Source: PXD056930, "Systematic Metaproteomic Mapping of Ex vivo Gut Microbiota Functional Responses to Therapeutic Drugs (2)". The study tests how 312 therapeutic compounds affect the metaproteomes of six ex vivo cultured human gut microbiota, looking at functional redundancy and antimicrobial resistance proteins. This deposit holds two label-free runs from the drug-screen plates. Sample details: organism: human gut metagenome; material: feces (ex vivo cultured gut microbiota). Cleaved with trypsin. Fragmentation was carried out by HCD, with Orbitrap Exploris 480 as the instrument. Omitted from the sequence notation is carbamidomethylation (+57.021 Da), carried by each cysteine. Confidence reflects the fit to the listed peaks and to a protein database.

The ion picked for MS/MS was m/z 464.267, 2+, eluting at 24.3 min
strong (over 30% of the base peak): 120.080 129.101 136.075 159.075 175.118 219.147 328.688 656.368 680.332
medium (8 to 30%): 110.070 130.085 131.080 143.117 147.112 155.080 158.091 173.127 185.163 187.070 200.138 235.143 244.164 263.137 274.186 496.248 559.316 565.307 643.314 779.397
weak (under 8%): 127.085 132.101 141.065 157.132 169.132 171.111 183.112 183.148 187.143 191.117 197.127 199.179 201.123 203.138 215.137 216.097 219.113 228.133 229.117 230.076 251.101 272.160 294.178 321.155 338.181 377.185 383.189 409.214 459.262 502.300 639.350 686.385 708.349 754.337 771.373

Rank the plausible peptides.
SAIPGVEVR
Est. probability: 0.99
Alternatives: n/a

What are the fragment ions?
175.118 is y1 | 274.186 is y2 | 502.300 is y4 | 559.316 is y5 | 656.368 is y6 | 328.688 is y6²⁺ | 159.075 is b2 | 272.160 is b3 | 158.091 is y1-NH3 | 141.065 is b2-H2O | 131.080 is a2 | 244.164 is a3 | 383.189 is int(PGVE)

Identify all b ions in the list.
b2 and b3.

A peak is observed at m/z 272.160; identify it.
At m/z 272.160 the ion is b3, which denotes the first 3 residues (SAI), charge 1+.